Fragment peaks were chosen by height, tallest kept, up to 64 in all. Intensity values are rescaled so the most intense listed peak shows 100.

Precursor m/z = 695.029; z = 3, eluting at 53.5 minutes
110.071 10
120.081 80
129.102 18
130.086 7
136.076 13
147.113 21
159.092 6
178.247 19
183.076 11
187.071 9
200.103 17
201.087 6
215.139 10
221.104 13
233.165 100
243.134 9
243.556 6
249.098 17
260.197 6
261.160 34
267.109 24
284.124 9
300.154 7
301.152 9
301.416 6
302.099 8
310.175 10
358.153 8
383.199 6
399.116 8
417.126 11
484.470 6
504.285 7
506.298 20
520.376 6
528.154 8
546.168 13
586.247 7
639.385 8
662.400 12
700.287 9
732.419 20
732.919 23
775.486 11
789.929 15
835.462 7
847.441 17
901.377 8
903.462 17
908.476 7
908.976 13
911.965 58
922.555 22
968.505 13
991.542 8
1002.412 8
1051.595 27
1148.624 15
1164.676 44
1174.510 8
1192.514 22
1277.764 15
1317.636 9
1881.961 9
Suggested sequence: FLEDDGEILEFLRPVYK (confidence 0.99)
Mods: none
Formula: C98H147N21O29
Intensity explained: 65%
Bonds covered: 14 of 16
Order not fixed by the main ion series: G6-E7, P14-V15
Interpreted peaks: 120.081 [immonium F]; 129.102 [y1-H2O]; 130.086 [y1-NH3]; 136.076 [immonium Y]; 147.113 [y1]; 187.071 [GE internal]; 215.139 [LE-CO internal]; 233.165 [a2]; 243.134 [LE internal]; 261.160 [b2]; 300.154 [GEI internal]; 302.099 [DGE internal]; 310.175 [y2]; 417.126 [EDDG internal]; 506.298 [y4]; 639.385 [y10++]; 662.400 [y5]; 732.419 [y12++]; 732.919 [y12++ isotope]; 775.486 [y6]; 789.929 [y13++]; 847.441 [y14++]; 903.462 [y15-NH3++]; 911.965 [y15++]; 922.555 [y7]; 968.505 [y16++]; 1051.595 [y8]; 1164.676 [y9]; 1277.764 [y10]

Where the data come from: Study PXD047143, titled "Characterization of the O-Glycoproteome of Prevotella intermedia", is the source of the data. The material is from Prevotella intermedia ATCC 25611 = DSM 20706. Digested with trypsin. The spectra were recorded on Orbitrap Fusion Lumos.